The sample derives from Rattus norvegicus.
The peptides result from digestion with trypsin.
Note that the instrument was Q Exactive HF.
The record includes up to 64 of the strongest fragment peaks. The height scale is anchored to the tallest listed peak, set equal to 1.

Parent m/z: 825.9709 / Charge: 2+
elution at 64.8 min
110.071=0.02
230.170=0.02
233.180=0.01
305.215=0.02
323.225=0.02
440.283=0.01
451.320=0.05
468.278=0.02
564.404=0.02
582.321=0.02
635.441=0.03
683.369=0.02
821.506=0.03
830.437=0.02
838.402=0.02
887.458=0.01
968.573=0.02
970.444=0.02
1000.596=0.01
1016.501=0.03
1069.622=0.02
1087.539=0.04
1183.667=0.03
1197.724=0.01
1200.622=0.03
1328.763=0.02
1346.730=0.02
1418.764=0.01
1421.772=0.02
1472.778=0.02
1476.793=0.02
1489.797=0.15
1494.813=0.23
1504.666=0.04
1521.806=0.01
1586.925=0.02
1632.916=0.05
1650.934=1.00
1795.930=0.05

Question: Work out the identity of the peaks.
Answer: whole tag (305.215) | a1 (440.283) | y1 (451.320) | b1 (468.278) | y2 (564.404) | b2 (582.321) | y3 (635.441) | b3 (683.369) | y5 (821.506) | b4 (830.437) | b5 (887.458) | y6 (968.573) | b6 (1016.501) | y7 (1069.622) | b7 (1087.539) | y8 (1183.667) | b8 (1200.622) | precursor (1650.934)

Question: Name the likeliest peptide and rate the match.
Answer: [TMTpro]-YNTFGEALK[TMTpro]
Reliability: near certain

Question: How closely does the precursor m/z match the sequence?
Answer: Theory gives m/z 825.9710; the error is then -0.1 ppm.